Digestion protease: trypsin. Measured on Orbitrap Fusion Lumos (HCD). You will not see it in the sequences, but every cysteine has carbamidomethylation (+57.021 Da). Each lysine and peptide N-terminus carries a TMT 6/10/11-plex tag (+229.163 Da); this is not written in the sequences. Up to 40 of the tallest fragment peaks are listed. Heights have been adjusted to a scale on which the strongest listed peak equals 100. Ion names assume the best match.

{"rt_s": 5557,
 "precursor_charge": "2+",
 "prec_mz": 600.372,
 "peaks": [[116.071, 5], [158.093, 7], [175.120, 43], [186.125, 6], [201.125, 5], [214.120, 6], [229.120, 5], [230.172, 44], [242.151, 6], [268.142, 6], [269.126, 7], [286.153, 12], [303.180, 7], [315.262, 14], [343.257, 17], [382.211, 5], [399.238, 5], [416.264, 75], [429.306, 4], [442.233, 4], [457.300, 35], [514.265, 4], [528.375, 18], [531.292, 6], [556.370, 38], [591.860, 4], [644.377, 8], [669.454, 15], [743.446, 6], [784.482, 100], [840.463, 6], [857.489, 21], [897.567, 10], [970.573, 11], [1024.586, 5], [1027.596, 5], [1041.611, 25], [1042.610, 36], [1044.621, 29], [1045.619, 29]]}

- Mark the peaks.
  175.120 = y1+ +R; 303.180 = y2+ +Q; 416.264 = y3+ +L; 531.292 = y4+ +D; 644.377 = y5+ +L; 743.446 = y6+ +V; 857.489 = y7+ +N; 343.257 = b1+ +L; 457.300 = b2+ +N; 556.370 = b3+ +V; 669.454 = b4+ +L; 784.482 = b5+ +D; 897.567 = b6+ +L; 158.093 = y1-NH3+; 286.153 = y2-NH3+; 399.238 = y3-NH3+; 514.265 = y4-NH3+; 840.463 = y7-NH3+; 315.262 = a1+; 429.306 = a2+; 528.375 = a3+; 591.860 = precursor-NH3++; 186.125 = internal NV-CO; 201.125 = internal LD-CO; 214.120 = internal NV; 229.120 = internal LD; 242.151 = internal LQ; 442.233 = internal NVLD; 230.172 = intact tag

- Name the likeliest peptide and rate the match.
  LNVLDLQR
P(correct): 0.99
Could also be: none close

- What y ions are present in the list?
  y1, y2, y3, y4, y5, y6 and y7.

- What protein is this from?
  1,4-dihydroxy-2-naphthoyl-CoA synthase (menB, B8FTZ0), residues 100 to 107.